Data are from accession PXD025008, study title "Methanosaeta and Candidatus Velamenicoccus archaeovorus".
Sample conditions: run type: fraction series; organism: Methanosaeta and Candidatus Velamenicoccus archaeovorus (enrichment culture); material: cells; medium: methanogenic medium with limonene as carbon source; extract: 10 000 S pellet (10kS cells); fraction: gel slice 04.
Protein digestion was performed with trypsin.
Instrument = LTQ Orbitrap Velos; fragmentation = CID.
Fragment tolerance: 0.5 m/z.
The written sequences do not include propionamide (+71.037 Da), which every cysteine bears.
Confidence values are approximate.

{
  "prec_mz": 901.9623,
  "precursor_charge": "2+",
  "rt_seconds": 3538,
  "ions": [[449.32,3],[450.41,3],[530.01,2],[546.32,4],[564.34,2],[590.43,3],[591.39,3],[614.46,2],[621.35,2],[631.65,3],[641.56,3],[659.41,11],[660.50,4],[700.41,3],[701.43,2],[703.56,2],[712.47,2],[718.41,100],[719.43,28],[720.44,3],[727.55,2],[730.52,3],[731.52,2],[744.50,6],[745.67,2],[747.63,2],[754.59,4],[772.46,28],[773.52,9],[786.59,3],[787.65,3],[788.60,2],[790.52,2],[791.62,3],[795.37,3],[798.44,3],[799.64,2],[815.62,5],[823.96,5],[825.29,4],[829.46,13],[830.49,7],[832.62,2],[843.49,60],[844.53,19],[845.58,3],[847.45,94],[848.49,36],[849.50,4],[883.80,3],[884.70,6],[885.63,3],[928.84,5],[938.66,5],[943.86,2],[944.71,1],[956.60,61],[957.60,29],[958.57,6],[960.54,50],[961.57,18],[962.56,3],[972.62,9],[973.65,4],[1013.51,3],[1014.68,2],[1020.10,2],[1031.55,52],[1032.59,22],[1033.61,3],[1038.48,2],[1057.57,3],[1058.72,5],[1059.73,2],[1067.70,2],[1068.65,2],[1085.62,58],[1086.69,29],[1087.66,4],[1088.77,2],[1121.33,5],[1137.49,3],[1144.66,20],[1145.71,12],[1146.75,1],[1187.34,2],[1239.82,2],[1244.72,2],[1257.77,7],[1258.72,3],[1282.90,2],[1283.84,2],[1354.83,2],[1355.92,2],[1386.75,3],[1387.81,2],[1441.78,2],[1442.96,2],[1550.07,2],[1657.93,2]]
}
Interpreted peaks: [(449.32, "y4+"), (564.34, "y5+"), (621.35, "y6+"), (718.41, "y7+"), (847.45, "y8+"), (960.54, "y9+"), (1031.55, "y10+"), (1144.66, "y11+"), (1257.77, "y12+"), (1386.75, "y13+"), (659.41, "b6+"), (772.46, "b7+"), (843.49, "b8+"), (956.60, "b9+"), (1085.62, "b10+"), (1354.83, "b13+"), (1441.78, "b14+"), (700.41, "y7-H2O+"), (829.46, "y8-H2O+"), (1013.51, "y10-H2O+"), (754.59, "b7-H2O+"), (938.66, "b9-H2O+"), (744.50, "a7+"), (660.50, "b6+ isotope"), (719.43, "y7+ isotope"), (773.52, "b7+ isotope"), (844.53, "b8+ isotope"), (848.49, "y8+ isotope"), (957.60, "b9+ isotope"), (961.57, "y9+ isotope"), (1014.68, "y10-H2O+ isotope"), (1032.59, "y10+ isotope"), (1086.69, "b10+ isotope"), (1145.71, "y11+ isotope"), (1258.72, "y12+ isotope"), (1387.81, "y13+ isotope"), (1442.96, "b14+ isotope")]
Leading candidate: GPVYEILAIEPGDSSQK
Confidence: 98%
Runners-up: none found
Mods: none; Chemical formula: C80H127N19O28; Theoretical neutral mass: 1801.9098 Da; Error: +0.1 ppm; Matched intensity: 81%; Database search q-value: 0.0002; Observed mass: 1801.910 Da